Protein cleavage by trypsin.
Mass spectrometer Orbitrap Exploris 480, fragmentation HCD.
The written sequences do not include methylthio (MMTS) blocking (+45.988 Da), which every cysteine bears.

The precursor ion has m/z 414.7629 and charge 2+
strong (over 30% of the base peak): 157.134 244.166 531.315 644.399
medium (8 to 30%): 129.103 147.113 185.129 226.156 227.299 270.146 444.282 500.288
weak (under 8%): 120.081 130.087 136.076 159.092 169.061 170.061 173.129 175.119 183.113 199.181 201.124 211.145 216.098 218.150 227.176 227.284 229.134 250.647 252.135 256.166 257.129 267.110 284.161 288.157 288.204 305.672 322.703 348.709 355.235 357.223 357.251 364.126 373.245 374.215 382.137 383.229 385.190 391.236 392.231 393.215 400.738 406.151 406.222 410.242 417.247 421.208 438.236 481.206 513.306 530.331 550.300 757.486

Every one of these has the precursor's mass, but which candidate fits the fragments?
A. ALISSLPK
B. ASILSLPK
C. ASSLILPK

Choice A, ALISSLPK. Matched b and y ion counts: 9 for A, 5 for B and 4 for C.

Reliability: 95%
Fragment ions: y1-18 at 129.103 | y1-17 at 130.087 | y1 at 147.113 | a2 at 157.134 | internal IS-28 at 173.129 | internal IS-18 at 183.113 | b2 at 185.129 | internal LI-28 at 199.181 | internal IS at 201.124 | internal LP at 211.145 | y2-18 at 226.156 | internal LI at 227.176 | y2 at 244.166 | internal ISS-18 at 270.146 | internal ISS at 288.157 | y6^2 at 322.703 | y3 at 357.251 | y4 at 444.282 | y5-18 at 513.306 | y5 at 531.315 | y6 at 644.399 | y7 at 757.486